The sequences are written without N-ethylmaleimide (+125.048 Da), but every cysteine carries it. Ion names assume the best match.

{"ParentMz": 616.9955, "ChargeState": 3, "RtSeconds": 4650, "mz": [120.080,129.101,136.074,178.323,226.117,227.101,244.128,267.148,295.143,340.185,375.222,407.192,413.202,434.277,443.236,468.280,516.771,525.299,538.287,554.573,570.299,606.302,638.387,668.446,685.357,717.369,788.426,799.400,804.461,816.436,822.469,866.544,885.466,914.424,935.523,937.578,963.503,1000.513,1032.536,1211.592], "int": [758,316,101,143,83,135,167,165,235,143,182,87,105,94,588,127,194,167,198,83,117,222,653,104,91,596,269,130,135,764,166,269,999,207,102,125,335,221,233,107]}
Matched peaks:
375.222  y3
538.287  y4
685.357  y5
799.400  y6
914.424  y7
1211.592  y10
606.302  y10^2
525.299  b5
638.387  b6
822.469  b8
468.280  b9^2
804.461  b8-H2O
340.185  int. PEI
407.192  int. YDK
413.202  int. PSLD
120.080  immonium F
136.074  immonium Y
Suggested sequence: GLKPEIPSLDNFYDKL (confidence 0.99)
Modified residues: none | Theoretical neutral mass: 1847.9669 Da | Mass error: -1.2 ppm | Measured neutral mass: 1847.965 Da | Order taken from the database: G1-E5, P7-S8, D14-L16

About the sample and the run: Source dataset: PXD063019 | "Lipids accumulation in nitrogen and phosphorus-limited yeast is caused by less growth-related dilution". The study covers Yarrowia lipolytica and Rhodotorula toruloides. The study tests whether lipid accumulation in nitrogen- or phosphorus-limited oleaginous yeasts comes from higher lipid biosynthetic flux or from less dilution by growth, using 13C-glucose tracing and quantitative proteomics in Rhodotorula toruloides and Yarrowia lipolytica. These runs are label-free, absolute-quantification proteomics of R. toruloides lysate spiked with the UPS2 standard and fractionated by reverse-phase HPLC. Experimental condition: strain: IFO0880; material: cells; method: label-free data-dependent acquisition, Orbitrap Fusion Lumos. Digest: trypsin. The fragments were produced by HCD.